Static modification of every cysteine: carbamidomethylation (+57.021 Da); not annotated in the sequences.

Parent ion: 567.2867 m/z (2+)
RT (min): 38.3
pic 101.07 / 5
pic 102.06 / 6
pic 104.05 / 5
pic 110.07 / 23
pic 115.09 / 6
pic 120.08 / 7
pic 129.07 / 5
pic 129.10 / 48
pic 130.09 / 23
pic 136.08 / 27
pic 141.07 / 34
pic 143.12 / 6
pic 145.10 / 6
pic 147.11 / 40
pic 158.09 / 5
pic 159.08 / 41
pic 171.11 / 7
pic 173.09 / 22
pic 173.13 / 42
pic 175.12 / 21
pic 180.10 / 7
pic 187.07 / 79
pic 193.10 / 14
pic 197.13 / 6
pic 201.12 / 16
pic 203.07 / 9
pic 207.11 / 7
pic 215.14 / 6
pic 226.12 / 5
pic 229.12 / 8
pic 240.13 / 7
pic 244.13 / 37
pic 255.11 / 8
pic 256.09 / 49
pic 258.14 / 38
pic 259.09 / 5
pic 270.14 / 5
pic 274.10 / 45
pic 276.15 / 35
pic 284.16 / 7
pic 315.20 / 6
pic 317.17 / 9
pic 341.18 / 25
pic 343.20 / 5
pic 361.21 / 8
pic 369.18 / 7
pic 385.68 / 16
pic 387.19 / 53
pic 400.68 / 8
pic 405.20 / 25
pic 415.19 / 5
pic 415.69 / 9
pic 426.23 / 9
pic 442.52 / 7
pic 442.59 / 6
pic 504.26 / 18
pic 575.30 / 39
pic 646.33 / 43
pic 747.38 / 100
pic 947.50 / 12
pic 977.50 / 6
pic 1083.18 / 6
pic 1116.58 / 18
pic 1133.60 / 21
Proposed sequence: ADSLTAAVEEK 0.99
Mods: none | Molecular formula: C47H80N12O20 | Matched intensity: 72% | Observed mass: 1132.559 Da | Stretches of unproven order: A1-D2
Interpreted peaks: 147.11 (y1) | 276.15 (y2) | 405.20 (y3) | 504.26 (y4) | 575.30 (y5) | 646.33 (y6) | 747.38 (y7) | 947.50 (y9) | 187.07 (b2) | 274.10 (b3) | 387.19 (b4) | 129.10 (y1-H2O) | 130.09 (y1-NH3) | 258.14 (y2-H2O) | 256.09 (b3-H2O) | 369.18 (b4-H2O) | 159.08 (a2) | 143.12 (int(AV-CO)) | 145.10 (int(TA-CO)) | 171.11 (int(AV)) | 173.09 (int(TA)) | 173.13 (int(SL-CO)) | 197.13 (int(LT-H2O)) | 201.12 (int(SL)) | 203.07 (int(DS)) | 215.14 (int(LT)) | 226.12 (int(TAA-H2O)) | 229.12 (int(VE)) | 244.13 (int(TAA)) | 259.09 (int(EE)) | 343.20 (int(TAAV)) | 102.06 (imm. E)

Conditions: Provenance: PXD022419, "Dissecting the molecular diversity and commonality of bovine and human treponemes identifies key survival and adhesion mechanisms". Sample conditions: material: cell pellet. Protease used: trypsin. For these measurements the instrument was Q Exactive.